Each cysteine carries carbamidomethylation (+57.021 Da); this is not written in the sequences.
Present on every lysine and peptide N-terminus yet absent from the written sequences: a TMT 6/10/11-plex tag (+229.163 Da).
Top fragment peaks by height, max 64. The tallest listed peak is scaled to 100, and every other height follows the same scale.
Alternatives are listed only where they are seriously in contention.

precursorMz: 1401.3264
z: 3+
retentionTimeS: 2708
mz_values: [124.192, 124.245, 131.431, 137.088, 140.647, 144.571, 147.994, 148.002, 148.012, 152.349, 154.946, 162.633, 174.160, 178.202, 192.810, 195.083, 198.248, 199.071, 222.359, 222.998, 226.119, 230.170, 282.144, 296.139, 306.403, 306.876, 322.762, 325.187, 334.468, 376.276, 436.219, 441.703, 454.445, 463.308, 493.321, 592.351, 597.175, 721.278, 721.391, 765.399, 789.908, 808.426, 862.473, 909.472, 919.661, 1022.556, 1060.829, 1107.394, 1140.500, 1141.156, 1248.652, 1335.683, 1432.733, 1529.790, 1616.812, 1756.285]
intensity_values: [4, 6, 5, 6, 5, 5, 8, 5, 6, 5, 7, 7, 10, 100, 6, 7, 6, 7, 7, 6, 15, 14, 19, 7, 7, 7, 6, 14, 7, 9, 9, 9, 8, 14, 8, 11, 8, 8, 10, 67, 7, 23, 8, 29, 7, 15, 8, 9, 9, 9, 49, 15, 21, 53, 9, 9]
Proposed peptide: QQDNSEAGTQPQVQTDGQQTSQSPPSPELTSEESK
Estimated confidence: fairly confident
Molecular formula: C166[13C]8H279N47[15N]2O71; Precursor error: -8.6 ppm; Matched intensity: 51%; Backbone bonds with an ion: 12 of 34; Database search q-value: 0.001; Protein match: Heat shock protein 105 kDa (Hsph1, Q61699); Neutral mass: 4200.957 Da
Ion assignments:
765.40,y12++
1529.79,y12
1248.65,y9
909.47,y6
808.43,y5
1432.73,y11
282.14,internal SPP
226.12,internal QP
1022.56,y7
1335.68,y10
463.31,y2
230.17,whole tag
325.19,internal PQV
592.35,y3
721.39,y4
1616.81,y13
376.28,y1

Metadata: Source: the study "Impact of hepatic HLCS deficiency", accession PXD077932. Material from Mus musculus was analysed. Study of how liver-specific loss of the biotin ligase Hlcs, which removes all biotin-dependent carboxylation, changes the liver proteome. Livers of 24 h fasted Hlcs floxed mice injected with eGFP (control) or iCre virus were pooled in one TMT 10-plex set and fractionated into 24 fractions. The sample: run type: fraction series; material: liver; genotype: Hlcs floxed; time: 24 h fasted; tmt mix: eGFP-injected control and iCre-injected Hlcs liver knockout; fraction: 18. Enzyme: trypsin. Fragment spectra were generated by HCD and measured on Orbitrap Fusion Lumos.